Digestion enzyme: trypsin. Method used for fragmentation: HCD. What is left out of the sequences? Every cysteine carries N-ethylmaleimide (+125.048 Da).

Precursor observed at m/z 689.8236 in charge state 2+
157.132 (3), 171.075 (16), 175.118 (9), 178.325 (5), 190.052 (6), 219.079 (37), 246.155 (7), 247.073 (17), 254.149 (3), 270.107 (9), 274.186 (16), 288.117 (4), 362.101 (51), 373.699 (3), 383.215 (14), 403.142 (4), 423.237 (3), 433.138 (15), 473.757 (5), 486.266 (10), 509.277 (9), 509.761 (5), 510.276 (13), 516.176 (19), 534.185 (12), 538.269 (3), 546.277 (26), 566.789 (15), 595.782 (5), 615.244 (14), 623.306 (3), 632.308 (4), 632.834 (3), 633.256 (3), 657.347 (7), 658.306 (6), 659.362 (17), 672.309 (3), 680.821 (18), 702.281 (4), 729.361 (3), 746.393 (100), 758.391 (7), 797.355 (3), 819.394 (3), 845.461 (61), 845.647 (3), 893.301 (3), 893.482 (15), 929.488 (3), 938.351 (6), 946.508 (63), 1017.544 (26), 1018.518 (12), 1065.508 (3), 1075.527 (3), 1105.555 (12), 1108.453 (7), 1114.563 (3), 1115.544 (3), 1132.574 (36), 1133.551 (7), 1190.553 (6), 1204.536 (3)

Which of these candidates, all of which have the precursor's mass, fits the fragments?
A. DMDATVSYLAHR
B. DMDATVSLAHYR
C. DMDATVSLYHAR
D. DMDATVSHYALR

DMDATVSLYHAR, labeled C.

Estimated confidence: confident
Assigned peaks: y1 at 175.118; y2 at 246.155; y3 at 383.215; y4 at 546.277; y5 at 659.362; y6 at 746.393; y6 2+ at 373.699; y7 at 845.461; y7 2+ at 423.237; y8 at 946.508; y8 2+ at 473.757; y9 at 1017.544; y9 2+ at 509.277; y10 at 1132.574; y10 2+ at 566.789; y11 2+ at 632.308; b2 at 247.073; b3 at 362.101; b4 at 433.138; b5 at 534.185; b6 at 633.256; b11 at 1204.536; y6-NH3 at 729.361; y8-NH3 at 929.488; y10-H2O at 1114.563; y10-NH3 at 1115.544; y11-H2O 2+ at 623.306; b5-H2O at 516.176; b6-H2O at 615.244; b7-H2O at 702.281; a2 at 219.079; precursor-H2O 2+ at 680.821; int(DAT-H2O) at 270.107; int(DAT) at 288.117